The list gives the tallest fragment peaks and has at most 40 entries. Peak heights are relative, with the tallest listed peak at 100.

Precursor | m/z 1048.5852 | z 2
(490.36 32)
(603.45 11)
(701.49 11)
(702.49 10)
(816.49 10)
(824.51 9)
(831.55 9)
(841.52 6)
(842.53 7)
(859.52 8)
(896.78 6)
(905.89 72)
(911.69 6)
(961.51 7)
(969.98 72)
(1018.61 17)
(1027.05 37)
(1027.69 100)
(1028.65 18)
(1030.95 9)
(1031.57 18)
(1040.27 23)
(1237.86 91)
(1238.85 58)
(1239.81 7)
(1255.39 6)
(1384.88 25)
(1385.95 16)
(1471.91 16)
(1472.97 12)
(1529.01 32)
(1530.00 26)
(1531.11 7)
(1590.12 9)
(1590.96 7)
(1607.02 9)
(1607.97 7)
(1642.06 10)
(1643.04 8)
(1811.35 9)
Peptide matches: {"(+43.01)-DKPALGSFPLPVEVIPFAR": "fairly confident"}
Modified residues: carbamylation on the N-terminus
Formula: C99H154N24O26
Monoisotopic mass: 2095.1466 Da
Matched intensity: 78%
From protein: Ribose-5-phosphate isomerase A (rpiA, A0A1E7YMQ5)
Location: 122-140
Organism: Acidithiobacillus caldus
Neutral mass: 2095.156 Da
Residues whose order the peaks leave open: P3-A4, P9-L10, P11-V12, P16-A18
What each peak is:
1027.69	y9
1237.86	y11
905.89	y17^2
969.98	y18^2
1238.85	y11 M+1
490.36	y4
1529.01	y14
1530.00	y14 M+1
1384.88	y12
1028.65	y9 M+1
1385.95	y12 M+1
1471.91	y13
1472.97	y13 M+1
603.45	y5
702.49	y6
1642.06	y15
831.55	y7
1607.02	b15
1643.04	y15 M+1
859.52	b8
842.53	b8-NH3
961.51	b18^2
1607.97	b15 M+1
841.52	b8-H2O
896.78	y17-H2O^2

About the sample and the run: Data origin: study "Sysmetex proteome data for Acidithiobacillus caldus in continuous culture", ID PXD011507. Biological source: Acidithiobacillus caldus. Recorded for this sample: strain: DSM 8584; genome: GCF_000175575.2; setting: axenic continuous culture, 38 °C; medium: Mackintosh basal salt medium with 5 mM potassium tetrathionate, pH 2.0. Cleavage enzyme: trypsin. Spectra were acquired by CID fragmentation; the instrument was LTQ Orbitrap Elite. Fragments were measured at unit resolution, so match them within 0.5 m/z.